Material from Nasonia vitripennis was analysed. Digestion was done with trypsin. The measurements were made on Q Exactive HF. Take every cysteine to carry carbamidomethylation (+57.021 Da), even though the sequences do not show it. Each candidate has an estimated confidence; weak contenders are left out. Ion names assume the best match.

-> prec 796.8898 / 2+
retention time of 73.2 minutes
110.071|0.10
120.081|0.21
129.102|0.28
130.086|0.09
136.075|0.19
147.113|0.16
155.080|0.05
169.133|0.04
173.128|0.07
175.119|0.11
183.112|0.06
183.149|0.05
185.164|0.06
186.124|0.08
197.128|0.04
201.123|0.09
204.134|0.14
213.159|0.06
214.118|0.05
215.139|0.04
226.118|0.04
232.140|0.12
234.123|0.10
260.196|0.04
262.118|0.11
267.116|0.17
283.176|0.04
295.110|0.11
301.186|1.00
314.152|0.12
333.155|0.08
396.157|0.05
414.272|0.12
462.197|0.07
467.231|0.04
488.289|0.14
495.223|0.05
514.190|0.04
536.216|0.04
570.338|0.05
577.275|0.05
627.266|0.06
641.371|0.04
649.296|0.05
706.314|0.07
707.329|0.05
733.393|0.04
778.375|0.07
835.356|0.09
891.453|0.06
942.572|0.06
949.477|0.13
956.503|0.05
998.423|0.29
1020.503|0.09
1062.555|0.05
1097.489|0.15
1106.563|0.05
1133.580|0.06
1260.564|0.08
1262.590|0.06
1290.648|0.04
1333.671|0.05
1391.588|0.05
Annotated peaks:
147.11,y1
204.13,y2
301.19,y3
414.27,y4
949.48,y8
1062.56,y9
1290.65,y11
129.10,y1-H2O
130.09,y1-NH3
186.12,y2-H2O
283.18,y3-H2O
514.19,b5-NH3
627.27,b6-NH3
536.22,internal-ICDF
120.08,imm(F)
Best hit: SSQNNICDFLLPGK - 99%
Elemental formula: C68H109N19O23S
Calculated mass: 1591.7664 Da
Explained intensity: 39%
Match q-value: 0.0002
Protein match: Ryanodine receptor (A0A7M7T6K6)
Location: 619-632
Order not fixed by the main ion series: S1-Q3, C7-L10